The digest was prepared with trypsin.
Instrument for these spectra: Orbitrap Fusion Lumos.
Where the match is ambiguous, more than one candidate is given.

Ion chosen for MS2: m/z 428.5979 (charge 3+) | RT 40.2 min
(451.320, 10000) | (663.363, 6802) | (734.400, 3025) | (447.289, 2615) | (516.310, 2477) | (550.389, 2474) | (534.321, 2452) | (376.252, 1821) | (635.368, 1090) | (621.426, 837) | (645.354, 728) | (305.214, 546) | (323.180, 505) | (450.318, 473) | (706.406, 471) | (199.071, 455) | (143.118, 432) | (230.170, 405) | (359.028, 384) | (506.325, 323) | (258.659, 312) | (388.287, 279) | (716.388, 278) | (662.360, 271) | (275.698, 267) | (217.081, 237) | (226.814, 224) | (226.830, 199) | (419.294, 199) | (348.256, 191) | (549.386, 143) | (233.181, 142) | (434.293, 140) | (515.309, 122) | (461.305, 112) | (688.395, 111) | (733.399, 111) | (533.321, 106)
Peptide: (+304.21)-AASEAVK(+304.21) [99%]
Calculated monoisotopic mass: 1282.7742 Da | Mass error: -1.8 ppm | Matched intensity: 90% | Cleavages seen: 6 of 6 | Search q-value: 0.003 | Stretches of unproven order: none
Fragment annotation: 451.32 is y1, 550.39 is y2, 275.70 is y2++, 621.43 is y3, 376.25 is b1, 447.29 is b2, 534.32 is b3, 663.36 is b4, 734.40 is b5, 434.29 is y1-NH3, 516.31 is b3-H2O, 645.35 is b4-H2O, 716.39 is b5-H2O, 348.26 is a1, 419.29 is a2, 506.33 is a3, 635.37 is a4, 706.41 is a5, 199.07 is internal-SE-H2O, 217.08 is internal-SE, 305.21 is intact tag